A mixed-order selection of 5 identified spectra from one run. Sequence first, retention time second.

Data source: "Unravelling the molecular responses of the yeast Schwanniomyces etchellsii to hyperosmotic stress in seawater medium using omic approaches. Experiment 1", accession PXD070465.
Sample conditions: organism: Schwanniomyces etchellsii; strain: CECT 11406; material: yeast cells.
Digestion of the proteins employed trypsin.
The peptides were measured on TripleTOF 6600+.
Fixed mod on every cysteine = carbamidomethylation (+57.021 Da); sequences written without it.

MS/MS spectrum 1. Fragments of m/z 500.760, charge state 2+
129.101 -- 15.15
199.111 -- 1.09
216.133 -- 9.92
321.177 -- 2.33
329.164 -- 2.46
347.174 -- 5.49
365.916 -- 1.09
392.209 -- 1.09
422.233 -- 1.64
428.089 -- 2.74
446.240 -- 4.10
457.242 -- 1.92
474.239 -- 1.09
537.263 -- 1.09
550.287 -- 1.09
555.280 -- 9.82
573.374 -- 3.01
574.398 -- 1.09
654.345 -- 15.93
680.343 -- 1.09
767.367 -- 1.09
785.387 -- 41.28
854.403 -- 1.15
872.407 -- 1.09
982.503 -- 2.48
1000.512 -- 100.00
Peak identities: 321.18 is y3+ +SSK, 392.21 is y4+ +A, 555.28 is y5+ +Y, 654.35 is y6+ +V, 785.39 is y7+ +M, 457.24 is y8++ +K, 216.13 is b2+ +SK, 347.17 is b3+ +M, 446.24 is b4+ +V, 680.34 is b6+ +YA, 767.37 is b7+ +S, 854.40 is b8+ +S, 129.10 is y1-H2O+, 537.26 is y5-H2O+, 199.11 is b2-NH3+, 329.16 is b3-H2O+, 1000.51 is precursor+
Top hit: SKMVYASSK
Confidence: firm, 99%
Other contenders: none in contention
Recorded at 5.2 min

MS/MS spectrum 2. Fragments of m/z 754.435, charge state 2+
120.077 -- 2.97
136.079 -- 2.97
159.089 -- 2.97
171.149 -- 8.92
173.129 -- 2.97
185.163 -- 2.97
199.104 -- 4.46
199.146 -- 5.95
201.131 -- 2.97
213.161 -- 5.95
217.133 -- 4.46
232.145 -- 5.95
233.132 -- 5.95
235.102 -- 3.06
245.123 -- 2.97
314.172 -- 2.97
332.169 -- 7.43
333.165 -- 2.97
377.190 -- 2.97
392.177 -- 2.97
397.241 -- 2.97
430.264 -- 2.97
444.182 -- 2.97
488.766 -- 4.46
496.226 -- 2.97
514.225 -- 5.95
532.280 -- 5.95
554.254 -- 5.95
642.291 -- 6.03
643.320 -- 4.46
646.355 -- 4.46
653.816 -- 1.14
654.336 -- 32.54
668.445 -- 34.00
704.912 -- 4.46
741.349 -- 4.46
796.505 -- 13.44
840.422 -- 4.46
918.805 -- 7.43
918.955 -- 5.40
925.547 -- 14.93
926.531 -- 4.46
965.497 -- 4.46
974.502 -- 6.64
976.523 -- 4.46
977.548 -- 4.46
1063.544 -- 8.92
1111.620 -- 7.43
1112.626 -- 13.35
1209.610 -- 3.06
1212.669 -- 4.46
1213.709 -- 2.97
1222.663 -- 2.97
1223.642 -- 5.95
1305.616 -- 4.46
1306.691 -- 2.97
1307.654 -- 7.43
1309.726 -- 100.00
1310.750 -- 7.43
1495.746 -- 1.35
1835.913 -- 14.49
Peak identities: 668.45 is y6+, 796.51 is y7+ +Q, 925.55 is y8+ +E, 1111.62 is y9+ +W, 1212.67 is y10+ +T, 1309.73 is y11+ +P, 704.91 is y12++ +V, 199.15 is b2+ +VV, 397.24 is b4+ +PT, 840.42 is b7+ +WEQ, 646.36 is y11-H2O++, 171.15 is a2+, 642.29 is internal PTWEQ, 159.09 is imm W
Top hit: VVPTWEQPIIIGR
Confidence: firm, 99%
Other contenders: none in contention
Recorded at 27.8 min

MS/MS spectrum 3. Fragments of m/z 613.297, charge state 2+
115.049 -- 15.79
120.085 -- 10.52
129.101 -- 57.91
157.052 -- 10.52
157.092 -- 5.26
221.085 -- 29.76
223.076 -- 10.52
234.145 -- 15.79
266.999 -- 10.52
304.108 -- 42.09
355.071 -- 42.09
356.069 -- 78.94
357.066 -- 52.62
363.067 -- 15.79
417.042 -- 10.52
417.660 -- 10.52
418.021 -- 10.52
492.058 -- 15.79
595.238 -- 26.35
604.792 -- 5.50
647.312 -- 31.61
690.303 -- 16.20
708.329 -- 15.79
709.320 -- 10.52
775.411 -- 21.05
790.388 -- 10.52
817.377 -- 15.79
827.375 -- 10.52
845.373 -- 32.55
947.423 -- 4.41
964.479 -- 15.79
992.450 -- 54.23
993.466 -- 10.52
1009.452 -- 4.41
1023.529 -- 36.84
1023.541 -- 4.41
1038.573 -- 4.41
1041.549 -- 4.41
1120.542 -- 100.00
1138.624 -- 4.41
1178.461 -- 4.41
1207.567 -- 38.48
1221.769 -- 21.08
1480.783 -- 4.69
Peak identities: 234.15 is y2+ +KS, 647.31 is y5+ +EHF, 775.41 is y6+ +K, 1023.53 is y8+ +TF, 708.33 is b6+, 845.37 is b7+ +H, 992.45 is b8+ +F, 1120.54 is b9+ +K, 690.30 is b6-H2O+, 827.38 is b7-H2O+, 604.79 is precursor-NH3++
Top hit: SDTFKEHFKS
Confidence: firm, 99%
Other contenders: none in contention
Recorded at 8.0 min

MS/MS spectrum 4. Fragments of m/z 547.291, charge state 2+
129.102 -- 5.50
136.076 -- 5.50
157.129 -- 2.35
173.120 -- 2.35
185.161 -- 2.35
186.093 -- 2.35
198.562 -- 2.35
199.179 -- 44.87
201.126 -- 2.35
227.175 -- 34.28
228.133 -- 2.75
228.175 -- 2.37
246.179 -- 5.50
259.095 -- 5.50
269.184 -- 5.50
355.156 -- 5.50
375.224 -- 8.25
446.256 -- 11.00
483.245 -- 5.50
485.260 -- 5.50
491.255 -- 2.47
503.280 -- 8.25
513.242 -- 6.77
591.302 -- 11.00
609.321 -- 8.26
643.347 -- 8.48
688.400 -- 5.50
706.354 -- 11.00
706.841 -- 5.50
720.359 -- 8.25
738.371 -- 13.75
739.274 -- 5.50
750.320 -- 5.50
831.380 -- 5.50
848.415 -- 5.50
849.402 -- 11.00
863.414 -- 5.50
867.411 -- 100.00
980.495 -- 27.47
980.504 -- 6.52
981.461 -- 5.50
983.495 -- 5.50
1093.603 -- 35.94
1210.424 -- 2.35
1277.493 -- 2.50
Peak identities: 246.18 is y2+ +KV, 375.22 is y3+ +E, 446.26 is y4+ +A, 609.32 is y5+ +Y, 738.37 is y6+ +E, 867.41 is y7+ +E, 980.50 is y8+ +L, 227.18 is b2+ +LL, 485.26 is b4+ +EE, 848.42 is b7+ +YAE, 720.36 is y6-H2O+, 849.40 is y7-H2O+, 199.18 is a2+, 259.10 is internal EE, 136.08 is imm Y
Top hit: LLEEYAEKV
Confidence: firm, 99%
Other contenders: none in contention
Recorded at 18.8 min

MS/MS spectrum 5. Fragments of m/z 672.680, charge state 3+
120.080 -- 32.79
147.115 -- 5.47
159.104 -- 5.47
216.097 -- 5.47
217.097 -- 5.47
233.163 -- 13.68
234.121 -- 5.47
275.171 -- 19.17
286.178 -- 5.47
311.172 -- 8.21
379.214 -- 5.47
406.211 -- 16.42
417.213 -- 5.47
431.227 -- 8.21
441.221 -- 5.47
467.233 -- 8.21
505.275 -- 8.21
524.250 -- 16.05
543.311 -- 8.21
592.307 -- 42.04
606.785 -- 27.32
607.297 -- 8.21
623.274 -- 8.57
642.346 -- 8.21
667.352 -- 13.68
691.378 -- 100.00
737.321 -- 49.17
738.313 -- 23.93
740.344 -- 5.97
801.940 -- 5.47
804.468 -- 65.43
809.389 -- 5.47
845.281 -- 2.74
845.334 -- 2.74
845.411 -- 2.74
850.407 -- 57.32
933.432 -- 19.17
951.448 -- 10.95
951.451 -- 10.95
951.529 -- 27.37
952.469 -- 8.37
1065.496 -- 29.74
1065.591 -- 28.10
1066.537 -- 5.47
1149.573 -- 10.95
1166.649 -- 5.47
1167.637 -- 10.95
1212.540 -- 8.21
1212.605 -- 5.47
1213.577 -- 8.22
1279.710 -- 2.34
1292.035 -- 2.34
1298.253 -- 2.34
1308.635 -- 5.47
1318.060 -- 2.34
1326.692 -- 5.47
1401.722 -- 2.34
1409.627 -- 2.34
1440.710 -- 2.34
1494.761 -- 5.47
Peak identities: 147.12 is y1+ +K, 275.17 is y2+ +Q, 406.21 is y3+ +M, 505.28 is y4+ +V, 592.31 is y5+ +S, 691.38 is y6+ +V, 804.47 is y7+ +I, 951.53 is y8+ +F, 1065.59 is y9+ +N, 1279.71 is y11+ +LT, 379.21 is b3+ +HIQ, 623.27 is b5+ +DE, 737.32 is b6+ +N, 850.41 is b7+ +L, 951.45 is b8+ +T, 1065.50 is b9+ +N, 606.79 is b10++ +F, 933.43 is b8-H2O+, 467.23 is b8-H2O++, 524.25 is b9-H2O++, 1308.64 is b11-NH3+, 216.10 is internal TN, 286.18 is internal VSV, 417.21 is internal VSVM, 120.08 is imm F
Top hit: HIQDENLTNFIVSVMQK
Confidence: firm, 99%
Other contenders: none in contention
Recorded at 35.3 min